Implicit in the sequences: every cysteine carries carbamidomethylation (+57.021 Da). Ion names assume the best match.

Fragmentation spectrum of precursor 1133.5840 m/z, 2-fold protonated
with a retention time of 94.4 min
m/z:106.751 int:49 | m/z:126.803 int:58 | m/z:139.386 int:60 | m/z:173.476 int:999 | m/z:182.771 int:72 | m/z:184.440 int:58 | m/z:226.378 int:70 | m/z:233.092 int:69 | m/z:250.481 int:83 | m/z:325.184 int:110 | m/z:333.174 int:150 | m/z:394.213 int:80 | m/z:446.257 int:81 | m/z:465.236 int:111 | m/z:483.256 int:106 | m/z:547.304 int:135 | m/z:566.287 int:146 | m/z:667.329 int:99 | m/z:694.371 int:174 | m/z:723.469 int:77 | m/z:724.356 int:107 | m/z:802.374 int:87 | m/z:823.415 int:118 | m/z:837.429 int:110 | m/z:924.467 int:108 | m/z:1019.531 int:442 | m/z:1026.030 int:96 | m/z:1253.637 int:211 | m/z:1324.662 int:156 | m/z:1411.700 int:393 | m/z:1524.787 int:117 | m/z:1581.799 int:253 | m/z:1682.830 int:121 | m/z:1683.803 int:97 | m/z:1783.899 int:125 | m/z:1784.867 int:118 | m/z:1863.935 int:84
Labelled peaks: [(1019.531, "y9"), (1411.700, "y13"), (1581.799, "y15"), (1253.637, "y11"), (694.371, "y6"), (1324.662, "y12"), (333.174, "y3"), (566.287, "b7-H2O"), (547.304, "y5"), (1783.899, "y17"), (1682.830, "y16"), (823.415, "y7"), (1524.787, "y14"), (465.236, "b6-H2O"), (325.184, "int(GPGL)"), (837.429, "b10-H2O"), (924.467, "b11-H2O"), (724.356, "b9-H2O"), (483.256, "b6"), (667.329, "b8-H2O"), (1026.030, "y20++"), (446.257, "y4")]
Likeliest peptide: ASGPGLTTGLSASFPVEFTIDAK
Match confidence: secure
Lower-ranked matches: none close
Mods: none | Molecular formula: C102H160N24O34 | Calculated mass: 2265.1529 Da | Precursor error: +0.3 ppm | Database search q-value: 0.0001 | Organism: Labeo rohita | Order not fixed by the main ion series: A1-G3, P4-L6, S13-F14, P15-V16, D21-K23

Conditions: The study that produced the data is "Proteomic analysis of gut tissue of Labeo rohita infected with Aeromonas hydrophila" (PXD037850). Species sampled: Labeo rohita. Experimental condition: material: intestine tissue; treatment: vehicle (PBS injection); time: 48 hours post infection. Protein cleavage by trypsin. Fragment spectra were generated by HCD and measured on Orbitrap Fusion.